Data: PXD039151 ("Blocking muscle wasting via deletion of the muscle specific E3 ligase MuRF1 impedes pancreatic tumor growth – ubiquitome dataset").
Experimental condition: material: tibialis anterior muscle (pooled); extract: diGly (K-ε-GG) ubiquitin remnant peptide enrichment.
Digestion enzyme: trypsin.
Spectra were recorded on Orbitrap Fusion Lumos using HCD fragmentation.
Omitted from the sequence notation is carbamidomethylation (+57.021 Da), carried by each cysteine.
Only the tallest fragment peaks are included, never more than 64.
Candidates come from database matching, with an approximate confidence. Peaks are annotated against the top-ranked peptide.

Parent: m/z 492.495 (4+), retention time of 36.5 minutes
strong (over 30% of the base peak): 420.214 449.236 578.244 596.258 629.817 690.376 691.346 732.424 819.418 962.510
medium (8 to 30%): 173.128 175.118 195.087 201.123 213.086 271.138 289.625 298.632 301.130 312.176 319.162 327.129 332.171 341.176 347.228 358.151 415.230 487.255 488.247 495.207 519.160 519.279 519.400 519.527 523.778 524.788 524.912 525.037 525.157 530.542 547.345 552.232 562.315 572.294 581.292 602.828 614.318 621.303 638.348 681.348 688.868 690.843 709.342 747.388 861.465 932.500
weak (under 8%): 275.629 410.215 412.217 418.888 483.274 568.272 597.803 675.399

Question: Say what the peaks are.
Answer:
- 175.118: y(1) +R
- 312.176: y(2) +H
- 449.236: y(3) +H
- 562.315: y(4) +L
- 690.376: y(5) +Q
- 819.418: y(6) +E
- 410.215: y(6)^2
- 932.500: y(7) +L
- 523.778: y(8)^2 +N
- 581.292: y(9)^2 +D
- 629.817: y(10)^2 +P
- 420.214: y(10)^3
- 195.087: b(2) +GH
- 358.151: b(3) +Y
- 495.207: b(4) +H
- 596.258: b(5) +T
- 298.632: b(5)^2
- 709.342: b(6) +I
- 572.294: y(9)-H2O^2
- 621.303: y(10)-NH3^2
- 578.244: b(5)-H2O
- 289.625: b(5)-H2O^2
- 681.348: a(6)
- 488.247: parent-NH3^4
- 213.086: PD internal
- 301.130: HY internal
- 327.129: PDN internal

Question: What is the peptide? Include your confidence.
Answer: GHYHTIPDNLEQLHHR [high]

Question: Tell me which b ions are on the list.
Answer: b2, b3, b4, b5 and b6.

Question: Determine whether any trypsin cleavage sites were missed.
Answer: No.

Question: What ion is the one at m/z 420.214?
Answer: The peak at m/z 420.214 is y(10)^3: the last 10 residues (PDNLEQLHHR), charge 3+.

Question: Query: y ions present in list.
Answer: y1, y2, y3, y4, y5, y6, y7, y8, y9 and y10.